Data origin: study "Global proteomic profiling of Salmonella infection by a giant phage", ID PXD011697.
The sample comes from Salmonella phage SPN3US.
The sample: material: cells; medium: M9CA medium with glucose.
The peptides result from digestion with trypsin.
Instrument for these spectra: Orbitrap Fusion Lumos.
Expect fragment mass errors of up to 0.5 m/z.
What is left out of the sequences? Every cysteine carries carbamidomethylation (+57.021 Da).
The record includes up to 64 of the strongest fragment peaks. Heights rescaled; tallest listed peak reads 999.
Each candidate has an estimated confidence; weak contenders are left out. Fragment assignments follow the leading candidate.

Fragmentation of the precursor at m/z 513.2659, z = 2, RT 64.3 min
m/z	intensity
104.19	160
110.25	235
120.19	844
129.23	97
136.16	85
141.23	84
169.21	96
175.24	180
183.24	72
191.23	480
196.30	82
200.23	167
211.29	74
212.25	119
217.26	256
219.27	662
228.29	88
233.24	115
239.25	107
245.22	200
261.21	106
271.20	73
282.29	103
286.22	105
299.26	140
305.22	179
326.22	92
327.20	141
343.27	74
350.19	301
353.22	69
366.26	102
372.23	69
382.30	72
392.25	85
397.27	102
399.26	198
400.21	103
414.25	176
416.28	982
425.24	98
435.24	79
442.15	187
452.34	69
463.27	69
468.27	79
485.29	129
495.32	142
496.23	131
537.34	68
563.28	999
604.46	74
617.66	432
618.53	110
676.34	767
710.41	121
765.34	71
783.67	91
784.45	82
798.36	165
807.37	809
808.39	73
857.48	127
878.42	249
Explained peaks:
y5+ 563.28
y4+ 416.28
y7+ 807.37
y6+ 676.34
b2+ 219.27
a2+ 191.23
b3+ 350.19
y8+ 878.42
y4-NH3+ 399.26
y1+ 175.24
imm M 104.19
y5++ 282.29
a4+ 435.24
y7+ 13C 808.39
b4+ 463.27
Call: FAMLFPGSR 99%
Mods: none
Theoretical neutral mass: 1024.5164 Da
Error: +0.8 ppm
Matched intensity: 48%
Backbone bonds with an ion: 6 of 8
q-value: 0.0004